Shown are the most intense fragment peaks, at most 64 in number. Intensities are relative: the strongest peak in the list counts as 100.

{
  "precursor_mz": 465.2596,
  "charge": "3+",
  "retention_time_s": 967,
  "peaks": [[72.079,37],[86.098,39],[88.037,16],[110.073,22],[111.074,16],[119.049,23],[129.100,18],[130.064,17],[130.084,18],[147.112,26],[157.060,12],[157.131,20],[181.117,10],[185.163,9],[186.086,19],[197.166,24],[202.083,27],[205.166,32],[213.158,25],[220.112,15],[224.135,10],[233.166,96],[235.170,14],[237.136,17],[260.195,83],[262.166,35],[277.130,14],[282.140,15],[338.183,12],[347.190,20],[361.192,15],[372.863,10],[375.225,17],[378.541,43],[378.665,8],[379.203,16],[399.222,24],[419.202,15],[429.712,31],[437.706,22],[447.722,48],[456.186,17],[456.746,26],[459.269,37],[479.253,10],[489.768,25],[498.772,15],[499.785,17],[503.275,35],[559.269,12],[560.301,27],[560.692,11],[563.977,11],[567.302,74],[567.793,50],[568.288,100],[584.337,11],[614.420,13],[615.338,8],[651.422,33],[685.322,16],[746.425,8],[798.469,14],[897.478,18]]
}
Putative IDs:
  FIHVSHLNADIK [probable]
Theoretical neutral mass: 1392.7514 Da | Bond coverage: 8 of 11 | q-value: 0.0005 | Observed mass: 1392.757 Da
Fragment annotation:
mz,ion
72.079,immonium V
86.098,immonium L/I
110.073,immonium H
129.100,y1-H2O
130.084,y1-NH3
147.112,y1
233.166,a2
260.195,y2
338.183,internal-SHL
361.192,b6++
375.225,y3
378.541,y10+++
489.768,y9-H2O++
498.772,y9++
559.269,b10-NH3++
560.301,y5
567.302,y10++
567.793,b10++
615.338,y11-NH3++
897.478,y8

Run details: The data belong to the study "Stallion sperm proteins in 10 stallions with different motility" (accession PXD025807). The sample was sourced from Equus caballus. Sample conditions: material: spermatozoa; method: reversed-phase UHPLC, positive ESI, Q-TOF, auto MS/MS, label-free. The enzyme used for digestion was trypsin. The peptide ions were fragmented by CID.